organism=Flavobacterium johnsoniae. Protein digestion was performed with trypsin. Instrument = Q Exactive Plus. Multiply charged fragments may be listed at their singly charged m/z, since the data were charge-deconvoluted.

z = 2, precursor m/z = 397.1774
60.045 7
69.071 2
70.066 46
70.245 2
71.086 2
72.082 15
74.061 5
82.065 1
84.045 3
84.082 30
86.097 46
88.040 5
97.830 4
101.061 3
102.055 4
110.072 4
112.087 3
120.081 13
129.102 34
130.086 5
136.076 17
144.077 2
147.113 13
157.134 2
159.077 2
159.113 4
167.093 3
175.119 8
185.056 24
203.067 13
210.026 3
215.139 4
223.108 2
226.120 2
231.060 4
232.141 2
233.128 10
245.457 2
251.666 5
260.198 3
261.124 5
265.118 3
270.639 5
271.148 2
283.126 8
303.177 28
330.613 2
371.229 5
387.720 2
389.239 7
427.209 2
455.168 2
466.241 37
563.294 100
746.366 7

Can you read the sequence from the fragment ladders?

With m/z 397.1774 and charge 2+, the precursor has a neutral mass of 792.340 Da.

y fragments, read from the C-terminus, starting with one water and one proton (19.018):
y1 175.119: +156.101 = R
y2 232.141: +57.022 = G
y3 303.177: +71.036 = A
y4 466.241: +163.064 = Y
y5 563.294: +97.053 = P
Last y ion to MH+: 230.05 = tentatively D + D

Combined: [230.05 Da]PYAGR. These steps give only the mass of each gap.

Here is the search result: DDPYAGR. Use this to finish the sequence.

DD weighs 230.054, for the gap of 230.05.
The whole peptide comes to 792.340 Da, against 792.340 measured.

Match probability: 0.90
What each peak is: 70.066: immonium P, 88.040: a1, 112.087: immonium R-NH3, 136.076: immonium Y, 175.119: y1, 203.067: a2, 231.060: b2, 232.141: y2, 233.128: internal PY-CO, 261.124: internal PY, 303.177: y3, 466.241: y4, 563.294: y5